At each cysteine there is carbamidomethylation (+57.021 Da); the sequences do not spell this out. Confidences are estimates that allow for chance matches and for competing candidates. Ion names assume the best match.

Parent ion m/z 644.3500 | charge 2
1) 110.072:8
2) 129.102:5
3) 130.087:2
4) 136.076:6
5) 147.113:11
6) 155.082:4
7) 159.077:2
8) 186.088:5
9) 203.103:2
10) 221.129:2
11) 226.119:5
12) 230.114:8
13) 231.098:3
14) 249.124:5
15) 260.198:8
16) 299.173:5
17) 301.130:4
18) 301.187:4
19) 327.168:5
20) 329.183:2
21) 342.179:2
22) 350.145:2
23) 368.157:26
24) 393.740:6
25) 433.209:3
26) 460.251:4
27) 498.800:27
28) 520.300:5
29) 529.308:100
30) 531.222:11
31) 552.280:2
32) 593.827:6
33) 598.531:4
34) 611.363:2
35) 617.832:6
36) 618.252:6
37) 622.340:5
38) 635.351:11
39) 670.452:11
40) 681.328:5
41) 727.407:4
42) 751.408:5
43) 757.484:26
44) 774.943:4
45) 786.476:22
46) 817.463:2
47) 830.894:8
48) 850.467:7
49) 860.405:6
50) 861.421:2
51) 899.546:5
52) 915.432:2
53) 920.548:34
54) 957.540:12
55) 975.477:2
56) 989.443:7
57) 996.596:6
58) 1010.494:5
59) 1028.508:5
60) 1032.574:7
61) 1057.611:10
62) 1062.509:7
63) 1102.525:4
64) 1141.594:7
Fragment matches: y1 (147.113) | y2 (260.198) | y6 (670.452) | y7 (757.484) | y8 (920.548) | y9 (1057.611) | y9^2 (529.308) | y10^2 (593.827) | b2 (231.098) | b3 (368.157) | b4 (531.222) | b5 (618.252) | b8 (915.432) | b9 (1028.508) | b10 (1141.594) | y1-H2O (129.102) | y1-NH3 (130.087) | y9-H2O^2 (520.300) | b3-H2O (350.145) | b9-H2O (1010.494) | a2 (203.103) | precursor-H2O^2 (635.351) | int(HY) (301.130) | imm(H) (110.072) | imm(Y) (136.076)
Top candidate: TEHYSPLSLLK
Assignment confidence: 99%
Modified residues: none
Theoretical neutral mass: 1286.6871 Da
Precursor mass error: -1.2 ppm
Explained intensity: 58%
Bond coverage: 8 of 10
Protein match: Tetratricopeptide repeat protein 13 (TTC13, Q8NBP0)
Position in protein: 46-56
Order not fixed by the main ion series: P6-S8

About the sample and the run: Sampled organism(s): Homo sapiens. Fragmentation technique: HCD.